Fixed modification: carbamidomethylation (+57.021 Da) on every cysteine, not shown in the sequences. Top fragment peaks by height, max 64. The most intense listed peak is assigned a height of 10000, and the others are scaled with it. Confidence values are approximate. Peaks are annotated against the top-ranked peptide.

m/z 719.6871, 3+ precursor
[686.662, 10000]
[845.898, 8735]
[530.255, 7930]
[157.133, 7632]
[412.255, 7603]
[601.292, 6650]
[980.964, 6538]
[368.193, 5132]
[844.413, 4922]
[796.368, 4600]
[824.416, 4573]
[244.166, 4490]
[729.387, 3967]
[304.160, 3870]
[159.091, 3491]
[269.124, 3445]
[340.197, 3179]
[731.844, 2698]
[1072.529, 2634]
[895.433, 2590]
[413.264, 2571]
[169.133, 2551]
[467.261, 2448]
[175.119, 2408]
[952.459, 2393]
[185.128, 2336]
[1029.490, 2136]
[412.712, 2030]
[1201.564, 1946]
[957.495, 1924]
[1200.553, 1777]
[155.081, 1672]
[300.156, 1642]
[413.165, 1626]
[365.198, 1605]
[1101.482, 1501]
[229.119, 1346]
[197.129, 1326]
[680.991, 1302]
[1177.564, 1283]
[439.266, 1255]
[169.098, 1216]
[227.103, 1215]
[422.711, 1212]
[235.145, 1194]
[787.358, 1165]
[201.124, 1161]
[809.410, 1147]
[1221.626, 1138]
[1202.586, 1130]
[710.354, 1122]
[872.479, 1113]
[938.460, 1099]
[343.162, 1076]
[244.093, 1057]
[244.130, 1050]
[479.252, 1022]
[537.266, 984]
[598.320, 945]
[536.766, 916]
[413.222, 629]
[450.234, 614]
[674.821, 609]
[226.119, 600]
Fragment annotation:
155.081 → PG internal
169.098 → AP internal
169.133 → a2
175.119 → y1
197.129 → b2
201.124 → VE-CO internal
227.103 → PE internal
229.119 → VE internal
244.093 → EN internal
244.130 → DK internal
269.124 → PGN internal
304.160 → y2
340.197 → a4
343.162 → VEN internal
365.198 → y6^2
368.193 → b4
422.711 → y7^2
439.266 → a5
450.234 → b5-NH3
467.261 → b5
479.252 → y8^2
530.255 → y4
536.766 → y9^2
537.266 → y9^2 isotope
601.292 → y5
674.821 → y11^2
686.662 → y18^3
729.387 → y6
731.844 → y12^2
787.358 → y13-H2O^2
796.368 → y13^2
809.410 → b8
844.413 → y7
845.898 → y14^2
895.433 → y15^2
938.460 → b9-H2O
952.459 → y16^2
957.495 → y8
980.964 → y17^2
1029.490 → y18^2
1072.529 → y9
1200.553 → b11
1201.564 → y10
Shortlist:
1. VPGNVVENFEDIDKAPEER: 0.99
Mods: none; Monoisotopic mass: 2156.0386 Da; Precursor error: +0.4 ppm; Explained intensity: 70%; Backbone bonds with an ion: 17 of 18; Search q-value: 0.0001; Stretches of unproven order: P16-E17

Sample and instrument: Cleaved with trypsin.